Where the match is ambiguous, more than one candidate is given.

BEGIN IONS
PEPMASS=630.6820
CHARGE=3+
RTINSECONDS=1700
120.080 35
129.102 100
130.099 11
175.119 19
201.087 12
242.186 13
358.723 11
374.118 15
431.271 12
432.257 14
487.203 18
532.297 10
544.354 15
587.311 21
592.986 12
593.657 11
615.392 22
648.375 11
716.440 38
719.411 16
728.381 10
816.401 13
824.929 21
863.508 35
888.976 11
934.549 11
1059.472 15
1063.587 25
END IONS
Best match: IKDEELVEAFTALQKR
Assignment confidence: 50%
Also possible: LKDEELVEAFTALQKR - 50%
Precursor neutral mass: 1889.024 Da
Annotation (best match):
120.080 immonium F
175.119 y1+
201.087 internal EA
242.186 b2+
358.723 y6++
374.118 internal DEE
431.271 y3+
432.257 y7++
487.203 internal DEEL
532.297 y9++
544.354 y4+
592.986 y15+++
615.392 y5+
716.440 y6+
728.381 b6+
824.929 y14++
863.508 y7+
888.976 y15++
934.549 y8+
1063.587 y9+

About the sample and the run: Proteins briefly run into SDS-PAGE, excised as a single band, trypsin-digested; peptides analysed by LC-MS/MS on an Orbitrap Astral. Sample conditions: material: biological traces on historical clothing; extract: SDS-PAGE single band, trypsin digest. The protease here was trypsin. Mass spectrometer: Orbitrap Astral.